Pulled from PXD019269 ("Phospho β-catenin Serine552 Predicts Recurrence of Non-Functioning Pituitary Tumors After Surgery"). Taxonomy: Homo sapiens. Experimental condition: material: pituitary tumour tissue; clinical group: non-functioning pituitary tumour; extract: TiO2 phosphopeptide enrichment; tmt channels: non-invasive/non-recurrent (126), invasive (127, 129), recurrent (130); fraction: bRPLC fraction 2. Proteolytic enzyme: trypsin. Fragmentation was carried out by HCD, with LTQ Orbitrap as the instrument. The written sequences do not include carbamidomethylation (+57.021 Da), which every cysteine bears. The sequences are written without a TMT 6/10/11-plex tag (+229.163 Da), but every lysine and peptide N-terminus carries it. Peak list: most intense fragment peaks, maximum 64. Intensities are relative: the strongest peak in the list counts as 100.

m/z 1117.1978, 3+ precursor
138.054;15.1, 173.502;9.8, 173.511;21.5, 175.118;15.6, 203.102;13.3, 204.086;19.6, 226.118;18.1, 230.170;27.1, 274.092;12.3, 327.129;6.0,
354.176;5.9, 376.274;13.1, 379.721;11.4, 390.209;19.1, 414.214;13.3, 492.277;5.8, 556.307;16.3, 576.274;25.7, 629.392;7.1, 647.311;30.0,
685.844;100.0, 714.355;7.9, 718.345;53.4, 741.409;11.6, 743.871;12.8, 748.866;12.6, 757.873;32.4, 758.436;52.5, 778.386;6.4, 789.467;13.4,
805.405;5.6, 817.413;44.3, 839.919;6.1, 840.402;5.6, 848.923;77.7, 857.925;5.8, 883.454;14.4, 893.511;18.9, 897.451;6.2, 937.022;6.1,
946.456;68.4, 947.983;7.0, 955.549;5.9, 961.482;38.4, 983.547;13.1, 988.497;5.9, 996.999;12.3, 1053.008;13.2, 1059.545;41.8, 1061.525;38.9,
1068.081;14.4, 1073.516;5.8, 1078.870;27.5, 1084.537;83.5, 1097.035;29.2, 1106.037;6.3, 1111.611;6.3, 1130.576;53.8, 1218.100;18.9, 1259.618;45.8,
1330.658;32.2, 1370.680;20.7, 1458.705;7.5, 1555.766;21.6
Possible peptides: {"RVSGEPQQSGDGS(+79.97)LSPQAEAIEVAAGESAGR": "55%", "RVSGEPQQSGDGSLS(+79.97)PQAEAIEVAAGESAGR": "45%"}
Localization is not certain.
Protein's organism: Homo sapiens | Precursor neutral mass: 3348.572 Da
Identified fragments, taking the likeliest candidate: b11 2+ (685.844), parent-H3PO4 3+ (1084.537), b15-H3PO4 2+ (848.923), y10 (946.456), y12 (1130.576), y8 (718.345), b5 (758.436), y13 (1259.618), y9 (817.413), y11 (1059.545), b19-H3PO4 2+ (1061.525), b17-H3PO4 2+ (961.482), y14 (1330.658), y7 (647.311), b20-H3PO4 2+ (1097.035), cleaved tag (230.170), y6 (576.274), y16 (1555.766), b11 (1370.680), y4 (390.209), b22-H3PO4 2+ (1218.100), int(PQ) (226.118), b8 2+ (556.307), y1 (175.118), b7 (983.547), b13-H3PO4 2+ (748.866), b18-H3PO4 2+ (996.999), b5-NH3 (741.409), b5 2+ (379.721), b12 2+ (714.355), y15 (1458.705), b4 (629.392), y16 2+ (778.386), b8 (1111.611), b16-H3PO4 2+ (897.451), int(PQQ) (354.176), a7 (955.549), b7 2+ (492.277), b14-H3PO4 2+ (805.405)